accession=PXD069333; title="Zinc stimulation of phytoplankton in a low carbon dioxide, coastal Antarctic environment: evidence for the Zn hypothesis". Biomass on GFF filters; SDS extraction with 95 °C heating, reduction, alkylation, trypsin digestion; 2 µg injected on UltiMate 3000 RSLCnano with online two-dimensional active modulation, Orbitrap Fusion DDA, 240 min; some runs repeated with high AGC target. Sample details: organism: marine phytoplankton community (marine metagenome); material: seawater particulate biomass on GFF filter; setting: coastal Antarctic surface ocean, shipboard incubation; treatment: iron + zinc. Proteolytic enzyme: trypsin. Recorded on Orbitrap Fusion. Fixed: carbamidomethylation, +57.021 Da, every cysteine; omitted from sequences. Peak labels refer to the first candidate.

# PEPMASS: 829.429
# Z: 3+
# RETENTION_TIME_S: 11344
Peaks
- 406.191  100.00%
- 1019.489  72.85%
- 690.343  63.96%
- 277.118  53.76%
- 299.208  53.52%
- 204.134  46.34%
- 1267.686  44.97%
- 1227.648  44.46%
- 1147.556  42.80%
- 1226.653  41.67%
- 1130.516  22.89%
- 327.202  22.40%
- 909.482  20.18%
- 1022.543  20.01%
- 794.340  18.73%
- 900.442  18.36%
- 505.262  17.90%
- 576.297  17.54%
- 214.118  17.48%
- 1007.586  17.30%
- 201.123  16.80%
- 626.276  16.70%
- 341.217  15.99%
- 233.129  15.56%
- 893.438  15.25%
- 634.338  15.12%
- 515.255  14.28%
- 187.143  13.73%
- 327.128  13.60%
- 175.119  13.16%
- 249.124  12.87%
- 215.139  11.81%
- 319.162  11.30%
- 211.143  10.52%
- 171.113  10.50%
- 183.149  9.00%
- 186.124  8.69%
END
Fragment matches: 204.134: y2 +GK | 319.162: y3 +D | 406.191: y4 +S | 505.262: y5 +V | 576.297: y6 +A | 690.343: y7 +N | 1019.489: y10 +DTL | 1147.556: y11 +Q | 214.118: b3 +VGG | 327.202: b4 +I | 1226.653: b14 | 1130.516: y11-NH3 | 909.482: b11-H2O | 1022.543: b12-H2O | 186.124: a3 | 299.208: a4 | 171.113: int GI | 187.143: int TL-CO | 201.123: int SI | 215.139: int TL | 341.217: int GGIL | 1227.648: b14 isotope
Putative peptide: VGGILGQGGTSIADIQDTLNAVSDGK, probability 0.90
Theoretical neutral mass: 2485.2660 Da
Intensity explained: 71%
Bonds covered: 11 of 25
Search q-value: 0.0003
Order not shown by the fragments: V1-G3, L5-D14, D17-L19, G25-K26